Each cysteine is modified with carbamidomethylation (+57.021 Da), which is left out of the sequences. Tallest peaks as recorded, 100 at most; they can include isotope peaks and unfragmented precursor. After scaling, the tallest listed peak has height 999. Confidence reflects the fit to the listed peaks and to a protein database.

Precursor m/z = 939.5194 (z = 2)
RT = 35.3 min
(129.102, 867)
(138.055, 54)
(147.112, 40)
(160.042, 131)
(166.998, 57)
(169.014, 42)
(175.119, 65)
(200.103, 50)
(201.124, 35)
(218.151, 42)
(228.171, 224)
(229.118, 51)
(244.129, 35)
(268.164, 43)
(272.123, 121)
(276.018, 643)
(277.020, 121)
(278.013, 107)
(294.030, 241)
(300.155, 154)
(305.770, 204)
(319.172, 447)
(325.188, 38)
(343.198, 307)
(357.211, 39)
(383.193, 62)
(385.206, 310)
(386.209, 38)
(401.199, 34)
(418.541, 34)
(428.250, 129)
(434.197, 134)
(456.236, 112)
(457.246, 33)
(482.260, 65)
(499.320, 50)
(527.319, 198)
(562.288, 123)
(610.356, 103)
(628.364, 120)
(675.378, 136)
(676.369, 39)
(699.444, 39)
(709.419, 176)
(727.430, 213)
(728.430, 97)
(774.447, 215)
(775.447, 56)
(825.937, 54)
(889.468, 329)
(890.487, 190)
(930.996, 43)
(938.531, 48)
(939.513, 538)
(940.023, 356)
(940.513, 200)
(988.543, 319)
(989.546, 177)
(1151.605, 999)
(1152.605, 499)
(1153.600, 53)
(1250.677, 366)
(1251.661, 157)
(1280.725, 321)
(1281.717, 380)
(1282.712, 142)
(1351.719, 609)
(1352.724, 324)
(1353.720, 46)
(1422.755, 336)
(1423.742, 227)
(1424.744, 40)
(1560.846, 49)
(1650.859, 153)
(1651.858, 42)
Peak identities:
| m/z | ion |
|---|---|
| 175.119 | y1+ |
| 319.172 | y3+ |
| 434.197 | y4+ |
| 562.288 | y5+ |
| 675.378 | y6+ |
| 774.447 | y7+ |
| 889.468 | y8+ |
| 988.543 | y9+ |
| 1151.605 | y10+ |
| 1250.677 | y11+ |
| 1351.719 | y12+ |
| 676.369 | y12++ |
| 1422.755 | y13+ |
| 1650.859 | y15+ |
| 825.937 | y15++ |
| 228.171 | b2+ |
| 343.198 | b3+ |
| 527.319 | b5+ |
| 628.364 | b6+ |
| 727.430 | b7+ |
| 890.487 | b8+ |
| 325.188 | b3-H2O+ |
| 610.356 | b6-H2O+ |
| 709.419 | b7-H2O+ |
| 499.320 | a5+ |
| 699.444 | a7+ |
| 930.996 | precursor-NH3++ |
| 939.513 | precursor++ |
| 201.124 | TV internal |
| 229.118 | DL internal |
| 244.129 | KD internal |
| 300.155 | DLA internal |
| 357.211 | KDL internal |
| 428.250 | KDLA internal |
| 728.430 | b7+ isotope |
| 775.447 | y7+ isotope |
| 989.546 | y9+ isotope |
| 1152.605 | y10+ isotope |
| 1153.600 | y10+ 2nd isotope |
| 1352.724 | y12+ isotope |
| 1353.720 | y12+ 2nd isotope |
| 1651.858 | y15+ isotope |
Interpretation: VKDLATVYVDVLKDSGR
P(correct): 0.99
Calculated mass: 1877.0258 Da | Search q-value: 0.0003 | Protein match: Apolipoprotein A-I (APOA1, P02647)

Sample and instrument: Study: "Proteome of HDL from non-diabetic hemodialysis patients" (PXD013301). This sample is of Homo sapiens origin. Peptides were generated by digestion with trypsin. Measured on Q Exactive.